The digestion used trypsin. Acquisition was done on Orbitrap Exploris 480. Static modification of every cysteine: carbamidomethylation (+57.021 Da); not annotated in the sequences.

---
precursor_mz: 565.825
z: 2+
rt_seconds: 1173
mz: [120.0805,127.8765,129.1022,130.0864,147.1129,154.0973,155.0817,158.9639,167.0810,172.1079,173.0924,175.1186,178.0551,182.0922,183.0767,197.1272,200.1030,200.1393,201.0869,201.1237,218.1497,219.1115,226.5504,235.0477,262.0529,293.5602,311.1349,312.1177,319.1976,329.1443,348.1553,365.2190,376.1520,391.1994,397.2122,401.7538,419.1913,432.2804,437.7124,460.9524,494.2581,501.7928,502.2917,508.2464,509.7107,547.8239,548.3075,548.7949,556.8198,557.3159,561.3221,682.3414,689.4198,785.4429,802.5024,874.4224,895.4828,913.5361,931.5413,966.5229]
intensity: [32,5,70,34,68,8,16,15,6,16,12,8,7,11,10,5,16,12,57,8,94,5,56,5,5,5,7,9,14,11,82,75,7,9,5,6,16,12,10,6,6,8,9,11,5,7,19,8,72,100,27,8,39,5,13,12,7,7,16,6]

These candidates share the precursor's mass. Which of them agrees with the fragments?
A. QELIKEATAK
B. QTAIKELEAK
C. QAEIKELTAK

Answer: C, QAEIKELTAK. Matching the b and y ions to the spectrum gives 4 for A, 3 for B and 12 for C.

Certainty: secure
Ion assignments: 557.3159 precursor-NH3++, 218.1497 y2, 556.8198 precursor-H2O++, 129.1022 y1-H2O, 147.1129 y1, 201.0869 int. AE, 689.4198 y6, 130.0864 y1-NH3, 561.3221 y5, 155.0817 int. TA-H2O, 931.5413 y8, 172.1079 a2, 200.1030 b2, 319.1976 y3, 802.5024 y7, 173.0924 int. TA, 200.1393 y2-H2O, 432.2804 y4, 182.0922 b2-H2O, 329.1443 b3, 183.0767 b2-NH3, 502.2917 y9++ isotope, 312.1177 b3-NH3, 682.3414 b6-NH3, 201.1237 y2-NH3, 501.7928 y9++, 913.5361 y8-H2O, 311.1349 b3-H2O, 895.4828 b8-H2O, 966.5229 b9-H2O, 401.7538 y7++